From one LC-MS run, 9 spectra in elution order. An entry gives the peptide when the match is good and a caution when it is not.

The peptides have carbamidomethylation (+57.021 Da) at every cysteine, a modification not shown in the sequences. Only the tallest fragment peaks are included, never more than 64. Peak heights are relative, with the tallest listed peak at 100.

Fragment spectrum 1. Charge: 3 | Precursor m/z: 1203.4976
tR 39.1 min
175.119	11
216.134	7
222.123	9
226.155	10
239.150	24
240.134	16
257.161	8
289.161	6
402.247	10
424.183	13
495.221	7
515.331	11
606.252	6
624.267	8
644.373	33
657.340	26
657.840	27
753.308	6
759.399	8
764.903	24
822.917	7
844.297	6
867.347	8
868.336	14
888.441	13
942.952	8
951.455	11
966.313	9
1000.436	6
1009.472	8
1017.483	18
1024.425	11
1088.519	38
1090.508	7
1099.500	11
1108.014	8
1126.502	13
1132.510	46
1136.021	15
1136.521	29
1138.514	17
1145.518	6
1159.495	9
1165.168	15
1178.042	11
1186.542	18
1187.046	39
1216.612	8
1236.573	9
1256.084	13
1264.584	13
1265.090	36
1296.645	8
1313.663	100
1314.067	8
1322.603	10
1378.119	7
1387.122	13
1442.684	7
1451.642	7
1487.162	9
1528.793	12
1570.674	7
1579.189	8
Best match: QKS(+79.97)DAEEDGVTGS(+79.97)QDEEDSKPKAEEDEILNR
Confidence in the match: 95%
Protein: Calnexin (Canx, P35564)
Marked peaks: 175.12 -> y_1, 289.16 -> y_2, 402.25 -> y_3, 515.33 -> y_4, 644.37 -> y_5, 759.40 -> y_6, 888.44 -> y_7, 1017.48 -> y_8, 1088.52 -> y_9, 1216.61 -> y_10, 1313.66 -> y_11, 657.34 -> y_11(2+), 1528.79 -> y_13, 764.90 -> y_13(2+), 951.46 -> y_16(2+), 257.16 -> b_2, 1296.65 -> y_11-17, 942.95 -> y_16-17(2+), 1136.02 -> y_20-98(2+), 1186.54 -> y_21-98(2+), 1264.58 -> y_23-98(2+), 239.15 -> b_2-18, 240.13 -> b_2-17, 966.31 -> b_8-17, 216.13 -> internal SK, 226.16 -> internal KP, 657.84 -> y_11(2+) isotope, 1136.52 -> y_20-98(2+) isotope, 1187.05 -> y_21-98(2+) isotope, 1265.09 -> y_23-98(2+) isotope

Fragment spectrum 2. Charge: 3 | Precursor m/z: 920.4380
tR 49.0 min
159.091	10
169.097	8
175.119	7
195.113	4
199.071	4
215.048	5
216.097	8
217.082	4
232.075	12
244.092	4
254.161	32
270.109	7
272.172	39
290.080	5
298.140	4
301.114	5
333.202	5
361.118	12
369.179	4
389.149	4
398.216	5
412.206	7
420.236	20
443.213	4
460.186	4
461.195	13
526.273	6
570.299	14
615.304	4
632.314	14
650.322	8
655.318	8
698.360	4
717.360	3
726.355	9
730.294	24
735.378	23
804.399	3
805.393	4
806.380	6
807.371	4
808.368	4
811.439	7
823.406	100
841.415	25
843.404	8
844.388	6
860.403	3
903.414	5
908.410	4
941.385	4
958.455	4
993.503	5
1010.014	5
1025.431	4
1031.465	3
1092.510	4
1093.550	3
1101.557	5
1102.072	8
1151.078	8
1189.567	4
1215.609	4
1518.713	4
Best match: ACEVALEEIKVETEKQS(+79.97)PPHGEAK
Confidence in the match: 60%
Marked peaks: 735.38 -> y_7, 232.08 -> b_2, 361.12 -> b_3, 460.19 -> b_4, 717.36 -> y_7-18, 804.40 -> y_8-98, 1101.56 -> y_20-98(2+), 1215.61 -> y_22-98(2+)

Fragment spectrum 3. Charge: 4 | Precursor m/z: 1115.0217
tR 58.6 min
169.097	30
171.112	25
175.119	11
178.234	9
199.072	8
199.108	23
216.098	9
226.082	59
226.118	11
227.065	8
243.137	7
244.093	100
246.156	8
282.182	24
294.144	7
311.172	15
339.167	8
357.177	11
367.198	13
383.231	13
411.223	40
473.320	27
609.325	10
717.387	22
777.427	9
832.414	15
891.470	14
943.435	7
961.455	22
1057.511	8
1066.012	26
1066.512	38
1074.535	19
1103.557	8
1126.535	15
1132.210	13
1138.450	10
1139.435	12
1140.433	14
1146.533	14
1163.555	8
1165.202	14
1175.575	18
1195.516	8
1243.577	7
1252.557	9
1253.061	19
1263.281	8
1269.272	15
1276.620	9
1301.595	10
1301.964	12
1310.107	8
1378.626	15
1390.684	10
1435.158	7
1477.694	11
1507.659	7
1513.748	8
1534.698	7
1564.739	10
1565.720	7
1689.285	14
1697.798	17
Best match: ENIPTPALEPQTTVIHNPDGNKES(+79.97)TESSNTTIEDEDVKAR
Confidence in the match: 60%
Other candidates: ENIPTPALEPQTTVIHNPDGNKEST(+79.97)ESSNTTIEDEDVKAR (25%); ENIPTPALEPQTTVIHNPDGNKESTES(+79.97)SNTTIEDEDVKAR (5%)
Protein: Isoform 4 of Calcium/calmodulin-dependent protein kinase type II subunit delta (Camk2d, Q6PHZ2-5)
Marked peaks (first sequence): 175.12 -> y_1, 246.16 -> y_2, 473.32 -> y_4, 717.39 -> y_6, 832.41 -> y_7, 961.46 -> y_8, 1074.54 -> y_9, 1175.58 -> y_10, 1276.62 -> y_11, 1390.68 -> y_12, 1477.69 -> y_13, 1564.74 -> y_14, 1195.52 -> y_21(2+), 1301.60 -> y_35(3+), 244.09 -> b_2, 357.18 -> b_3, 943.44 -> y_8-18, 1057.51 -> y_9-17, 1146.53 -> y_21-98(2+), 1252.56 -> y_23-98(2+), 1534.70 -> y_28-98(2+), 1697.80 -> y_31-98(2+), 226.08 -> b_2-18, 227.07 -> b_2-17, 339.17 -> b_3-18, 216.10 -> a_2, 169.10 -> internal PA, 171.11 -> internal PT-28, 199.11 -> internal PT, 226.12 -> internal PQ, 282.18 -> internal PAL, 367.20 -> internal PTPA, 383.23 -> internal TPAL, 411.22 -> internal PALE, 609.33 -> internal PTPALE, 1253.06 -> y_23-98(2+) isotope

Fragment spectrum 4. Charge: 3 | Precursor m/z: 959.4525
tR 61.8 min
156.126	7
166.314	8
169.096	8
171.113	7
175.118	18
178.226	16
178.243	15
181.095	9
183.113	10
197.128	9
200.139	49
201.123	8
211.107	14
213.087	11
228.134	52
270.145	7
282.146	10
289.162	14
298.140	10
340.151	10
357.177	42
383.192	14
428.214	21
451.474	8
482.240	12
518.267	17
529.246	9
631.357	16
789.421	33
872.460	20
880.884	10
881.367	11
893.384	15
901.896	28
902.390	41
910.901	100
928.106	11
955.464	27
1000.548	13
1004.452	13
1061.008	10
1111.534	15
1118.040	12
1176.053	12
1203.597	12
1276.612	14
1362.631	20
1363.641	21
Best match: NLEAVETLGSTSTICSDKT(+79.97)GTLTQNR
Confidence in the match: 85%
Marked peaks: 175.12 -> y_1, 289.16 -> y_2, 518.27 -> y_4, 631.36 -> y_5, 789.42 -> y_7, 228.13 -> b_2, 357.18 -> b_3, 428.21 -> b_4, 872.46 -> y_8-98, 1000.55 -> y_9-98, 1362.63 -> y_12-98, 211.11 -> b_2-17, 340.15 -> b_3-17, 200.14 -> a_2, 1363.64 -> y_12-98 isotope

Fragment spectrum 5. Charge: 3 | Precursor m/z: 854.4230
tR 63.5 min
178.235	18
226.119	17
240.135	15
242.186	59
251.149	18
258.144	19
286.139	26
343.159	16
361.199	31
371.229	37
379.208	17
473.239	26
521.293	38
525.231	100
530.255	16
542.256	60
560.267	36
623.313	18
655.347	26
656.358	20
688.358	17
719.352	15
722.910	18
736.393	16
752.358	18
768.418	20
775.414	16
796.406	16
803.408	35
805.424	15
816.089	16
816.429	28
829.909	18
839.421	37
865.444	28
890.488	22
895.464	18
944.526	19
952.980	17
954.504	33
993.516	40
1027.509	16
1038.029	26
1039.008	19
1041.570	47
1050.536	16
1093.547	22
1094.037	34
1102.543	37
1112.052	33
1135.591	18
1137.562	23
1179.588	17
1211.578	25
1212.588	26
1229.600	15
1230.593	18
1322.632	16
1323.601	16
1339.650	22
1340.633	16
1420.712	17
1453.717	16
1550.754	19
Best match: LKEGLDISHLQGQEELLSS(+79.97)QEK
Confidence in the match: 50%
Other candidates: LKEGLDISHLQGQEELLS(+79.97)SQEK (10%)
Marked peaks (first sequence): 242.19 -> b_2, 371.23 -> b_3, 656.36 -> b_6, 839.42 -> b_15(2+), 258.14 -> y_2-18, 473.24 -> y_4-98, 560.27 -> y_5-98, 1229.60 -> y_11-98, 1230.59 -> y_11-98 isotope

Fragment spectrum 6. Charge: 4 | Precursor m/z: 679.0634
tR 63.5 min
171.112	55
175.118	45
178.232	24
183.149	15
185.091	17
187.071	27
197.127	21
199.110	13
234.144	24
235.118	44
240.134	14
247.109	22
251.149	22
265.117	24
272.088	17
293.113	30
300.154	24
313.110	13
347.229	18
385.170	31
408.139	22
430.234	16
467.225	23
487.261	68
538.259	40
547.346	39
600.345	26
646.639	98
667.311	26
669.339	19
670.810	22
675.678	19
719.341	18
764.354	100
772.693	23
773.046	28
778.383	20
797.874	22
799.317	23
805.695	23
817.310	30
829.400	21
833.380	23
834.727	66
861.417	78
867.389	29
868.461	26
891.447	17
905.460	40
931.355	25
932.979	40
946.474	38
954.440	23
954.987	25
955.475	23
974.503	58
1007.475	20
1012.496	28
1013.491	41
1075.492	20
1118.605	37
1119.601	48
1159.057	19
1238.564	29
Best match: LGEYEDVSKVEKYEIS(+79.97)PEAYER
Confidence in the match: 99%
Protein: Tubulin-folding cofactor B (Tbcb, Q9D1E6)
Marked peaks: 175.12 -> y_1, 467.23 -> y_3, 538.26 -> y_4, 667.31 -> y_5, 764.35 -> y_6, 931.36 -> y_7, 954.44 -> y_15(2+), 867.39 -> y_21(3+), 171.11 -> b_2, 300.15 -> b_3, 833.38 -> y_7-98, 946.47 -> y_8-98, 1075.49 -> y_9-98, 1238.56 -> y_10-98, 905.46 -> y_15-98(2+), 954.99 -> y_16-98(2+), 1012.50 -> y_17-98(2+), 408.14 -> internal YED

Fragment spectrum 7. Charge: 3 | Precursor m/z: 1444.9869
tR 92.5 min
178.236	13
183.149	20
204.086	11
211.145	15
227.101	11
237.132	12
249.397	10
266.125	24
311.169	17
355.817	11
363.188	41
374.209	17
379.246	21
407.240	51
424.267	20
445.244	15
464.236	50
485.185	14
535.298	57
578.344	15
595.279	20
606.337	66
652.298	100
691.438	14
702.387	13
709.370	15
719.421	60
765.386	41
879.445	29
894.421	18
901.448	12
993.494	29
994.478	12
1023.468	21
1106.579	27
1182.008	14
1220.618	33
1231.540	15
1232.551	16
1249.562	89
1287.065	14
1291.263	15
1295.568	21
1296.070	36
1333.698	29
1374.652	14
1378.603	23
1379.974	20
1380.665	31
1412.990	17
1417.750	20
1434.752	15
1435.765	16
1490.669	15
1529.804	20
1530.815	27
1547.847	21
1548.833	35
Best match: GLVHQAICNLNITLPIYAKES(+79.97)ES(+79.97)DQEPEEEIGMTSEK
Confidence in the match: 50%
Other candidates: GLVHQAICNLNITLPIY(+79.97)AKESES(+79.97)DQEPEEEIGMTSEK (25%); GLVHQAICNLNITLPIY(+79.97)AKES(+79.97)ESDQEPEEEIGMTSEK (20%)
Protein: Ankyrin-2 (Ank2, Q8C8R3)
Marked peaks (first sequence): 363.19 -> y_3, 464.24 -> y_4, 595.28 -> y_5, 652.30 -> y_6, 765.39 -> y_7, 894.42 -> y_8, 1023.47 -> y_9, 1249.56 -> y_11, 1378.60 -> y_12, 407.24 -> b_4, 535.30 -> b_5, 606.34 -> b_6, 719.42 -> b_7, 879.45 -> b_8, 993.49 -> b_9, 1106.58 -> b_10, 1220.62 -> b_11, 1333.70 -> b_12, 1434.75 -> b_13, 1547.85 -> b_14, 702.39 -> b_7-17, 709.37 -> b_13-17(2+), 1530.82 -> b_14-17, 379.25 -> a_4, 578.34 -> a_6, 183.15 -> internal LP-28, 211.15 -> internal LP, 227.10 -> internal EP, 266.13 -> internal HQ, 374.21 -> internal PIY, 445.24 -> internal PIYA, 485.19 -> internal EPEE, 1435.77 -> b_13 isotope

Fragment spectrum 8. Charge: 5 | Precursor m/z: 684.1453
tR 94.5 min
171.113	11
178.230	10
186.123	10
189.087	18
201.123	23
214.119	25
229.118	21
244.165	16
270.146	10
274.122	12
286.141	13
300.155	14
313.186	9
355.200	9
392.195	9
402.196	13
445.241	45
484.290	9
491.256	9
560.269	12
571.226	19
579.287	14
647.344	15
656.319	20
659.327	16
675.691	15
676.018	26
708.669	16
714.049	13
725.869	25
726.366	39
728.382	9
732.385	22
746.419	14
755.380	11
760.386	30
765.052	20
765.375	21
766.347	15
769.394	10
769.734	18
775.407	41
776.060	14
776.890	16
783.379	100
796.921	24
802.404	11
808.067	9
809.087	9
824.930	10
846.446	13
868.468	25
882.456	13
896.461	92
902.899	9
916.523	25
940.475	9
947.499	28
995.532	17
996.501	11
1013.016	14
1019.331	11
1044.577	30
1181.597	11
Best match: VIHDNFGIVEGLMTTVHAIT(+79.97)ATQKTVDGPSGK
Confidence in the match: 50%
Other candidates: VIHDNFGIVEGLMTTVHAITAT(+79.97)QKTVDGPSGK (45%)
Marked peaks (first sequence): 445.24 -> y_5, 560.27 -> y_6, 659.33 -> y_7, 760.39 -> y_8, 996.50 -> y_19(2+), 765.05 -> y_22(3+), 808.07 -> y_23(3+), 579.29 -> b_5, 726.37 -> b_6, 783.38 -> b_7, 392.20 -> b_7(2+), 896.46 -> b_8, 995.53 -> b_9, 1181.60 -> b_11, 186.12 -> y_2-18, 214.12 -> y_5-18(2+), 728.38 -> y_15-98(2+), 796.92 -> y_16-98(2+), 846.45 -> y_17-98(2+), 947.50 -> y_19-98(2+), 1013.02 -> y_20-98(2+), 765.38 -> b_7-18, 766.35 -> b_7-17, 755.38 -> b_14-17(2+), 868.47 -> a_8, 171.11 -> internal GI, 201.12 -> internal TV, 229.12 -> internal VE, 286.14 -> internal VEG, 300.16 -> internal EGL

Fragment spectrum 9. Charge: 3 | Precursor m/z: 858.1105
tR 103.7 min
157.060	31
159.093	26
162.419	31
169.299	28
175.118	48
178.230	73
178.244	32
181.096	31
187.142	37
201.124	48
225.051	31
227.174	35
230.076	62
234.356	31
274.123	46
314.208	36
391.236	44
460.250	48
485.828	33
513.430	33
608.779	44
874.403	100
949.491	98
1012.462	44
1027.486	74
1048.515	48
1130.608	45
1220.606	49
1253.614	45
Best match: LLSPFM(+15.99)PFVT(+79.97)EELFQRLPRR
Confidence in the match: 40%
Other candidates: LLS(+79.97)PFM(+15.99)PFVTEELFQRLPRR (15%)
Marked peaks (first sequence): 175.12 -> y_1, 227.17 -> b_2, 314.21 -> b_3, 949.49 -> b_8

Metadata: Taxonomy: Mus musculus. Proteolytic enzyme: trypsin. Acquisition details: instrument Orbitrap Fusion Lumos, fragmentation HCD.